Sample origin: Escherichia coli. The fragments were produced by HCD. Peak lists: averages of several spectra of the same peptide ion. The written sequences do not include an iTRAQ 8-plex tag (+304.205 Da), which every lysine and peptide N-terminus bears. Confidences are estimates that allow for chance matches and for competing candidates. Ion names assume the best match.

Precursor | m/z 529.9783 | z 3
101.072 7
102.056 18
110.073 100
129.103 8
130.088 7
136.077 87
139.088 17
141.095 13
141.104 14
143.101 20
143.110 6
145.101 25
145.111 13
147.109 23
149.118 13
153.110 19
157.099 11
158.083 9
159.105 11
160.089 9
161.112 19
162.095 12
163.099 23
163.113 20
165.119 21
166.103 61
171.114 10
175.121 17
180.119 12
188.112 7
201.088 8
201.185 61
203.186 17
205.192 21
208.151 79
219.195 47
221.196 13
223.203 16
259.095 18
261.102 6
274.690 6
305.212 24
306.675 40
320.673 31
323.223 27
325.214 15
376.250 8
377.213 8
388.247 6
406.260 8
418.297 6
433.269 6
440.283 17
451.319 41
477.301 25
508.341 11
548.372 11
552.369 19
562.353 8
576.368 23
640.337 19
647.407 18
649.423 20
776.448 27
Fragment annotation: 102.06 Imm-E, 136.08 Imm-Y, 305.21 intact tag, 325.21 y3++, 406.26 b1+, 451.32 y1+, 477.30 b2+, 548.37 a3+, 552.37 y2+, 576.37 b3+, 647.41 b4+, 649.42 y3+, 776.45 b5+
Ranked matches: {"TAVAEYPTK": 0.99}
Molecular formula: C58[13C]14H118N16[15N]2O21
Calculated monoisotopic mass: 1586.9129 Da
From protein: DNA gyrase subunit A (gyrA, P0AES4)
Order not shown by the fragments: none